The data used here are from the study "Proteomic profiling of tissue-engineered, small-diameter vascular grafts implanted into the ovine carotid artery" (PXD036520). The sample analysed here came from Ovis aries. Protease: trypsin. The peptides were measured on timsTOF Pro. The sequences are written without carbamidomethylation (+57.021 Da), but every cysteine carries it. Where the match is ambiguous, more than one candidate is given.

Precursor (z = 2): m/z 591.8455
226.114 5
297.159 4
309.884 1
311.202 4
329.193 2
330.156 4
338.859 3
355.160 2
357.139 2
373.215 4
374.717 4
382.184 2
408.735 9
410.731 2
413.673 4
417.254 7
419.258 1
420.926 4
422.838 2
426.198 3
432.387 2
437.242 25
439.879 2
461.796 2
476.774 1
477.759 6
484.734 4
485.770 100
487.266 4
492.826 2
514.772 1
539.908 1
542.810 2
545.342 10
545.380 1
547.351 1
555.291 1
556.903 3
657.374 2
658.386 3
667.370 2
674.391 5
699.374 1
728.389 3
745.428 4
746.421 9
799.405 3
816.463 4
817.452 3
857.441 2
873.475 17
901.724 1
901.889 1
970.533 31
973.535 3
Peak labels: 417.25: y3, 545.34: y4, 674.39: y5, 745.43: y6, 373.22: y6++, 816.46: y7, 408.74: y7++, 873.48: y8, 437.24: y8++, 970.53: y9, 485.77: y9++, 728.39: y6-NH3, 374.72: b8-H2O++, 297.16: int. PGAA, 426.20: int. PGAAE
Best match: VIPGAAEKIER - 99%
Theoretical neutral mass: 1181.6768 Da
Mass error: -0.3 ppm
Matched intensity: 69%